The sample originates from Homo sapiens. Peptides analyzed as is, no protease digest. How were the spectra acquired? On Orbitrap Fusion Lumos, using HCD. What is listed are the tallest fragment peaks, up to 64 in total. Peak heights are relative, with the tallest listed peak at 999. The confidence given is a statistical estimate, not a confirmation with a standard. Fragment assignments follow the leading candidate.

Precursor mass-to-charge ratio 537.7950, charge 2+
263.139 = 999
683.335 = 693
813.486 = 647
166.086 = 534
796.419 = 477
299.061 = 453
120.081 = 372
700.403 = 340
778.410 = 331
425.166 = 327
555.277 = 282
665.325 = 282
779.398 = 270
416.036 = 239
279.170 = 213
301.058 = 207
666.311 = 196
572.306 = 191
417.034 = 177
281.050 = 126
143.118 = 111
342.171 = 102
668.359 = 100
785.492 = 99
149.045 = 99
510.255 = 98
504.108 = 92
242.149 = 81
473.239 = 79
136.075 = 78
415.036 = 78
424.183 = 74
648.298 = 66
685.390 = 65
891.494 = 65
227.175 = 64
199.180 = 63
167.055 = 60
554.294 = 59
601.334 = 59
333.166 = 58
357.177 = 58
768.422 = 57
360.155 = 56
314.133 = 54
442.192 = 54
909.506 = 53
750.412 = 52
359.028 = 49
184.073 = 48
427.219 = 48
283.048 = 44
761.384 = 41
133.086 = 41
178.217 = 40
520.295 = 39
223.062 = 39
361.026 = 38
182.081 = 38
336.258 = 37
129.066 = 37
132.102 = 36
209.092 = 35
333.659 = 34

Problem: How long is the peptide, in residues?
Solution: The peptide is 9 residues long.

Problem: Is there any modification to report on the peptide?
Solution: No modifications to list.

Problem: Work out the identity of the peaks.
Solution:
166.086 → y1
279.170 → y2
442.192 → b4
555.277 → b5
683.335 → b6
796.419 → b7
909.506 → b8
209.092 → b2-NH3
424.183 → b4-H2O
425.166 → b4-NH3
665.325 → b6-H2O
666.311 → b6-NH3
778.410 → b7-H2O
779.398 → b7-NH3
891.494 → b8-H2O
768.422 → a7
199.180 → internal LL-CO
227.175 → internal LL
242.149 → internal LQ
314.133 → internal PTD
357.177 → internal DLQ
427.219 → internal PTDL
668.359 → internal PTDLQL
120.081 → imm F

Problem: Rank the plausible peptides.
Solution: {"QPTDLQLLF": "99%"}

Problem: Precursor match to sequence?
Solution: The mass error is -0.2 ppm, as the calculated m/z is 537.7951.

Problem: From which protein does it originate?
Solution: Myotubularin-related protein 10 (MTMR10, Q9NXD2), residues 168 to 176.